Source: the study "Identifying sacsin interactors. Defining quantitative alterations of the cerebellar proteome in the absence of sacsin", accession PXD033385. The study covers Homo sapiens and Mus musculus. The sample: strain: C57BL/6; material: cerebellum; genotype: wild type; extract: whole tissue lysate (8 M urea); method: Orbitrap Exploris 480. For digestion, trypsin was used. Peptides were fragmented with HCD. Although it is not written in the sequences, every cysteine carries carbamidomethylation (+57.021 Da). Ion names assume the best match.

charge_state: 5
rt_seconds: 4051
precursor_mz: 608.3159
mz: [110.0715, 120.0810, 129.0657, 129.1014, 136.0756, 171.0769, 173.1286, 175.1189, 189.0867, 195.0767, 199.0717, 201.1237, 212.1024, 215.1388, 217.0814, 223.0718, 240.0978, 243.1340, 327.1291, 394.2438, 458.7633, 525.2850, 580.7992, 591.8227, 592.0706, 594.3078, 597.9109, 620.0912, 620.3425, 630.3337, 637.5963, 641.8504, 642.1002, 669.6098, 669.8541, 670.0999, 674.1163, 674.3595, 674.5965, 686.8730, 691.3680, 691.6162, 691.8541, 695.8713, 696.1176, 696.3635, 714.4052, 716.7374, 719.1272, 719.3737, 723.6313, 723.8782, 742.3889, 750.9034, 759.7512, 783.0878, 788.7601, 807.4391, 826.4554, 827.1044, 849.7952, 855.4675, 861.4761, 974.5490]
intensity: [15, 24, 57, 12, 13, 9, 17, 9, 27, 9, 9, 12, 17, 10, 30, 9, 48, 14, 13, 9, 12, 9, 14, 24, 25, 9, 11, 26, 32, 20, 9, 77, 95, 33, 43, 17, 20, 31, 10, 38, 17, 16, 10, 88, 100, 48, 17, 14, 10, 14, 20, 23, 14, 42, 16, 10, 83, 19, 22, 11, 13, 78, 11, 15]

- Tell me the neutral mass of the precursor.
  Using (m/z − 1.00728) × 5, the mass is 3036.543 Da.

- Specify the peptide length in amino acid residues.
  A total of 25 residues.

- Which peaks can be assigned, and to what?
  175.1189 [y1] | 394.2438 [y6(2+)] | 458.7633 [y7(2+)] | 580.7992 [y9(2+)] | 630.3337 [y10(2+)] | 686.8730 [y11(2+)] | 750.9034 [y12(2+)] | 807.4391 [y13(2+)] | 716.7374 [y17(3+)] | 759.7512 [y18(3+)] | 788.7601 [y19(3+)] | 826.4554 [y20(3+)] | 855.4675 [y21(3+)] | 742.3889 [y12-17(2+)] | 240.0978 [b2-18] | 327.1291 [b3-18] | 110.0715 [imm(H)]

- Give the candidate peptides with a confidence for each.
  EQSESLSELRQHLQLVEDETELLRR [99%]

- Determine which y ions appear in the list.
  y1, y6, y7, y9, y10, y11, y12, y13, y17, y18, y19, y20 and y21.

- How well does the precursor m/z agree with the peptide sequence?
  The calculated m/z equals 608.3168; accordingly, the error equals -1.5 ppm.

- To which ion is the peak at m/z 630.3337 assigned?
  m/z 630.3337: y10(2+), the last 10 residues (VEDETELLRR), charge 2+.

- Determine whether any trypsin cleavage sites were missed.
  The peptide has 2, after R10 and R24.